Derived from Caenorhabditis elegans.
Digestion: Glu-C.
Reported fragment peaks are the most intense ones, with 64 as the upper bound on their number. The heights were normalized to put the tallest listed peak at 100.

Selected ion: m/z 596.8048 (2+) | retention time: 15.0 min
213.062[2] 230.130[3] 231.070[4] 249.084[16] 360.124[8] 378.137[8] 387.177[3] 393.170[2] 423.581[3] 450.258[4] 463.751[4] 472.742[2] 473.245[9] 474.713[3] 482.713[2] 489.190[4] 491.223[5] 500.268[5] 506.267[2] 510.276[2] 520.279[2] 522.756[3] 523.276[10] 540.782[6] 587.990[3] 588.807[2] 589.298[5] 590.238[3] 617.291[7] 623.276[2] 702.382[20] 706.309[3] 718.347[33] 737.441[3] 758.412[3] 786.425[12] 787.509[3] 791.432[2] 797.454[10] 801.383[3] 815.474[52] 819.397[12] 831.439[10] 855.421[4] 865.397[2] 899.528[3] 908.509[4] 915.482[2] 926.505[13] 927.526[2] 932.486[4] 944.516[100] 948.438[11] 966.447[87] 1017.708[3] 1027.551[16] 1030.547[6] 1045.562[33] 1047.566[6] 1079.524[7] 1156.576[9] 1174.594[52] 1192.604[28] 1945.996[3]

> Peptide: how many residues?
Length: 10 residues.

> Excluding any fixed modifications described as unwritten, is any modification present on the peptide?
None.

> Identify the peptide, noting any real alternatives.
LITKDMIETE, 99%

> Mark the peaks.
b8: 944.516
y8: 966.447
b7: 815.474
b9: 1045.562
b6: 702.382
b9-H2O: 1027.551
b8-H2O: 926.505
y8-H2O: 948.438
b7-H2O: 797.454
b9(2+): 523.276
y9: 1079.524
b8-H2O(2+): 463.751
y8-H2O(2+): 474.713
y7: 865.397

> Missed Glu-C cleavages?
Uncut after E8; total 1.

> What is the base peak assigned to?
The signal at m/z 944.516 corresponds to b8, namely the first 8 residues (LITKDMIE), charge 1+.